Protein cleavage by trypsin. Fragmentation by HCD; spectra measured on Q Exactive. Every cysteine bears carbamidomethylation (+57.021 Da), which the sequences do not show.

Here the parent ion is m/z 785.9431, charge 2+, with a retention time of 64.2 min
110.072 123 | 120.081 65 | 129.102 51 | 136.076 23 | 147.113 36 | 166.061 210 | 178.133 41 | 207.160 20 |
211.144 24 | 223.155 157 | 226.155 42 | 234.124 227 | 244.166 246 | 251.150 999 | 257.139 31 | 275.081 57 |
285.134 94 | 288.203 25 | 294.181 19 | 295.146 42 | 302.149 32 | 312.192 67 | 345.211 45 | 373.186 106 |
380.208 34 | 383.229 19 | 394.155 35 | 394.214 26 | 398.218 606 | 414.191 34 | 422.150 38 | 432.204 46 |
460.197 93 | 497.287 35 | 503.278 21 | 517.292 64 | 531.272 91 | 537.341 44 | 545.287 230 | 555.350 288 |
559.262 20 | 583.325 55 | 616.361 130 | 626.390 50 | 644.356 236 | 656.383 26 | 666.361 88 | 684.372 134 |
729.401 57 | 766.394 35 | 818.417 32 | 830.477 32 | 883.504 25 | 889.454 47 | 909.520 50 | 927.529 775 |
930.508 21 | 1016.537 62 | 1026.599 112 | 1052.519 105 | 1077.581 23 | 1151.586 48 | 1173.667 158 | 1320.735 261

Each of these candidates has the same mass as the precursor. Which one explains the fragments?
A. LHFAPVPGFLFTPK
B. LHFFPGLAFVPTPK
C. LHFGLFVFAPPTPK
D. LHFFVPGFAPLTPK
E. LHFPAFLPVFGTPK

Best fit: D
The b and y ions that match come to 8 for A, 10 for B, 8 for C, 16 for D and 8 for E.

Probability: 99%
Ion assignments: {"251.150": "b2", "927.529": "y9", "398.218": "b3", "555.350": "y5", "1320.735": "y12", "244.166": "y2", "644.356": "b5", "545.287": "b4", "1173.667": "y11", "223.155": "a2", "616.361": "a5", "110.072": "Imm-H", "1026.599": "y10", "373.186": "internal-PGFA", "285.134": "internal-HF", "531.272": "internal-HFFV", "312.192": "internal-PLT", "120.081": "Imm-F", "517.292": "a4", "1016.537": "b9", "729.401": "y13 2+", "583.325": "internal-PGFAPL", "129.102": "y1-H2O", "626.390": "y6", "909.520": "y9-H2O", "432.204": "internal-HFF", "345.211": "y3", "537.341": "y5-H2O", "295.146": "internal-FF", "226.155": "y2-H2O", "147.113": "y1", "380.208": "b3-H2O", "302.149": "internal-PGF", "830.477": "y8", "257.139": "internal-HF-CO", "394.214": "internal-FFV", "211.144": "internal-PL", "294.181": "internal-PLT-H2O", "383.229": "internal-APLT"}